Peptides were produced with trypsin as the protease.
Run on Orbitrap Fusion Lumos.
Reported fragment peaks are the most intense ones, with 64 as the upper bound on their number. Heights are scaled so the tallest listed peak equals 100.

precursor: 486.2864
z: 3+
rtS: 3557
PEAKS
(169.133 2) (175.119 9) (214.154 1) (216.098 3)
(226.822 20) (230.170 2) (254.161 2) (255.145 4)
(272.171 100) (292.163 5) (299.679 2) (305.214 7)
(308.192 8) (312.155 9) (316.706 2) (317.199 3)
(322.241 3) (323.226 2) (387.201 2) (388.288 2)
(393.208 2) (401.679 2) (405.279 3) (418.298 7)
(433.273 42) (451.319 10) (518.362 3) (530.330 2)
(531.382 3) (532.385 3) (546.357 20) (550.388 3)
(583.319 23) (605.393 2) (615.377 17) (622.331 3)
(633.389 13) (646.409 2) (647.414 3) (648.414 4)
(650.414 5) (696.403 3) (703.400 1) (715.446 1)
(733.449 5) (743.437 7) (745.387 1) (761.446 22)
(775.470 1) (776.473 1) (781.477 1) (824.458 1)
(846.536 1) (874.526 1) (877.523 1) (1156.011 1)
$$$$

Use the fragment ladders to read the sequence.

Precursor neutral mass is 1455.837 Da (m/z 486.2864, charge state 3+).

We read the y series from the C-terminus, starting from water plus a proton (19.018):
y1 175.119: +156.101 = R
y2 272.171: +97.052 = P
y3 387.201: +115.030 = D
y5 583.319: +196.118 = a gap consistent with P + V
y6 696.403: +113.084 = L/I
y7 824.458: +128.055 = Q
Beyond the last y ion, up to the whole peptide (MH+): 632.39 = a stretch that the mass alone does not identify

Start at 1.007 (a proton) and follow the b series from the N-terminus:
b1 433.273: +432.266 = Q with the terminal +304.21
b2 546.357: +113.084 = L/I
b3 633.389: +87.032 = S
b4 761.446: +128.057 = Q
b5 874.526: +113.080 = L/I

Reading, N- to C-terminus: (tmtpro)-QLSQL{196.118}DPR (unresolved stretches are given as masses). I and L are not distinguished.

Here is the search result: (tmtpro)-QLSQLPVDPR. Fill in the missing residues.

Gap 196.118 -> PV (196.121)
Its calculated mass is 1455.837 Da, and the precursor gives 1455.837.

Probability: 0.99
Ions assigned:
272.171 y2
433.273 b1
583.319 y5
761.446 b4
546.357 b2
615.377 b3-H2O
633.389 b3
175.119 y1
312.155 internal-PVD
305.214 cleaved tag
743.437 b4-H2O
292.163 y5(2+)
733.449 a4
255.145 y2-NH3
518.362 a2
696.403 y6
216.098 internal-SQ
405.279 a1
605.393 a3
387.201 y3
254.161 y2-H2O
874.526 b5
824.458 y7
846.536 a5